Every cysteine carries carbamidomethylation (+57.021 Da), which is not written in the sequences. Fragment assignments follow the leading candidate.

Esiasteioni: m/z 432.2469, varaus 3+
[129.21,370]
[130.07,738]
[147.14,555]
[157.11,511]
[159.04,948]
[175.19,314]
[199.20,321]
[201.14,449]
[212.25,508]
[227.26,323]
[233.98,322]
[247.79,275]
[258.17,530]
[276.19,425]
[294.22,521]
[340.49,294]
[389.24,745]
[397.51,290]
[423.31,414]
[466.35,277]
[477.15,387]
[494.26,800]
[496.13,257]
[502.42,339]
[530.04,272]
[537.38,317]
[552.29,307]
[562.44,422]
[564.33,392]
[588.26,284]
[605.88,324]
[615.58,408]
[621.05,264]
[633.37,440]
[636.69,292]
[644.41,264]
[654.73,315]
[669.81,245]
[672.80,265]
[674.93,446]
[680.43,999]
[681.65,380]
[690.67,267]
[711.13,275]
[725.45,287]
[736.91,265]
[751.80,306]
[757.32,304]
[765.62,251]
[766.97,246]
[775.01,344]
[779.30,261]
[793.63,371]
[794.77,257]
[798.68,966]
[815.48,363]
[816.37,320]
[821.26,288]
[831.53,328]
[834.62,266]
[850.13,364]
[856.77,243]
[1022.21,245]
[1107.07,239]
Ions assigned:
y1+ +K 147.14
y2+ +E 276.19
y3+ +L 389.24
y4+ +I 502.42
y5+ +L 615.58
b2+ +RH 294.22
b3+ +E 423.31
b3++ 212.25
b4+ +A 494.26
b4++ 247.79
b5+ +W 680.43
b6++ +L 397.51
a1+ 129.21
a4+ 466.35
immonium W 159.04
Hits:
1. RHEAWLILEK	0.99
PTMs: none
Theoretical neutral mass: 1293.7194 Da
Error: -0.4 ppm
Matched intensity: 32%
Protein match: Small ribosomal subunit protein bS1 (rpsA, P57395)
Precursor neutral mass: 1293.719 Da
Order taken from the database: R1-H2

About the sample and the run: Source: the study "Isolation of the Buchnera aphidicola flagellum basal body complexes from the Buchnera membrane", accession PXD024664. Source species: Buchnera aphidicola str. APS (Acyrthosiphon pisum). Sample details: strain: APS (symbiont of Acyrthosiphon pisum); material: Buchnera cells isolated from pea aphids; host: Acyrthosiphon pisum line LSR1, 4th instar. Cleaved with trypsin. Spectra were acquired on Orbitrap Fusion. Expect fragment mass errors of up to 0.5 m/z.